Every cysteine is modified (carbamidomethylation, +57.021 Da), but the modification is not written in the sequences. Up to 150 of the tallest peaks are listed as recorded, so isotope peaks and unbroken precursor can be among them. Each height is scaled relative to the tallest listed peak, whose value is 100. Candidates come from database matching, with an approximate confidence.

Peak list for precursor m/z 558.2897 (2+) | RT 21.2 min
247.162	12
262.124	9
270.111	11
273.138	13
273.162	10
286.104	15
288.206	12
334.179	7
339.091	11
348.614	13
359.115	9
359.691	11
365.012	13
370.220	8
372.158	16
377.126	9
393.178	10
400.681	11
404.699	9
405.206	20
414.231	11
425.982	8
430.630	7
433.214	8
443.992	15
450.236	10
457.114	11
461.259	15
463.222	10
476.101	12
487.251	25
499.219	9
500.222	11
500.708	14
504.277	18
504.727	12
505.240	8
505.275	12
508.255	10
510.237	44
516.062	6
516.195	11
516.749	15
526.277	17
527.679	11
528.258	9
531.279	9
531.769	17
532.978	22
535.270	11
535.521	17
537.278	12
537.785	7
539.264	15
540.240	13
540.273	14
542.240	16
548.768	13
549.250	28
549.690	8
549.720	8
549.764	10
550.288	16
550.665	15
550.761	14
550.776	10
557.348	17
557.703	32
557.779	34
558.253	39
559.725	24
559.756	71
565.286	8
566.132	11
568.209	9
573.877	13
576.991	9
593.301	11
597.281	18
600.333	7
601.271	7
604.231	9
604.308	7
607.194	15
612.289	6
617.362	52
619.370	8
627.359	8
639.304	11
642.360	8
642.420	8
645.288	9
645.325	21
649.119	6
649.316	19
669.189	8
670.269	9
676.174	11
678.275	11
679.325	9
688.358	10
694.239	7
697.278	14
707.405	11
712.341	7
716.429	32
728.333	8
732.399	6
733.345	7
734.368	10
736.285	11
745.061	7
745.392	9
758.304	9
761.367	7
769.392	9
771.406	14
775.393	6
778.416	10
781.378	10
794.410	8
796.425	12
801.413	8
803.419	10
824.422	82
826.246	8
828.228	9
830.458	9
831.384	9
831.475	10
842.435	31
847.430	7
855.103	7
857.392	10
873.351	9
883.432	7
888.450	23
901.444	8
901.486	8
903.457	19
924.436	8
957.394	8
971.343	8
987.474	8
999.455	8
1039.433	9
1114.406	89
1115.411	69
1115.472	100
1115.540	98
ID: [Delta:H(2)C(2)]-DGSNVIVTER 0.35
Precursor neutral mass: 1114.565 Da
Identified fragments:
m/z 286.104: b3
m/z 405.206: y3
m/z 487.251: y4-NH3
m/z 499.219: b5
m/z 504.277: y4
m/z 549.764: p-NH3^2
m/z 600.333: y5-NH3
m/z 612.289: b6
m/z 617.362: y5
m/z 716.429: y6
m/z 794.410: b8-H2O
m/z 830.458: y7
m/z 924.436: b9-NH3

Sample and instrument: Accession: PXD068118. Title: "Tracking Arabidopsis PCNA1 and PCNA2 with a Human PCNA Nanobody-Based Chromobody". The sample material stems from Arabidopsis thaliana. Recorded for this sample: material: flower buds; treatment: pull-down with RFP-Trap; extract: formaldehyde cross-linked RFP-Trap immunoprecipitate. Proteins were digested with trypsin. Measured on timsTOF Pro 2.